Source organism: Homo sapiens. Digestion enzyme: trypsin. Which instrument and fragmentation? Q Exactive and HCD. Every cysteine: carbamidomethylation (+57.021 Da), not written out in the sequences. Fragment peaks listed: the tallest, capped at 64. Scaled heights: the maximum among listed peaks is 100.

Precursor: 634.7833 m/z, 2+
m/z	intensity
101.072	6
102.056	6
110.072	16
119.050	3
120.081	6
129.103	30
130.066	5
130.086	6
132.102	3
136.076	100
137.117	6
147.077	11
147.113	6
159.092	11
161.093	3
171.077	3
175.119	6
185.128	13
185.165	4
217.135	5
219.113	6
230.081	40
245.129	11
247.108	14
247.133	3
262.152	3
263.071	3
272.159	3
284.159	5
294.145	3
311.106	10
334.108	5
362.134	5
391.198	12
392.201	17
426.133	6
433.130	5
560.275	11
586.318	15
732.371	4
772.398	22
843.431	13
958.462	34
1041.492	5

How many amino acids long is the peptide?
Residues: 10.

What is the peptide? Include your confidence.
* YM[Oxidation]DAWNTVSR[Label:13C(6)15N(4)] [almost certain, 99%]

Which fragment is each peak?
{"Y immonium": 136.076, "W immonium": 159.092, "y1": 185.128, "b2-CH4SO": 247.108, "internal-M[Oxidation]D": 263.071, "y2": 272.159, "b2": 311.106, "internal-M[Oxidation]DA": 334.108, "b3-CH4SO": 362.134, "b3": 426.133, "y5": 586.318, "y6": 772.398, "y7": 843.431, "y8": 958.462, "y9-CH4SO": 1041.492}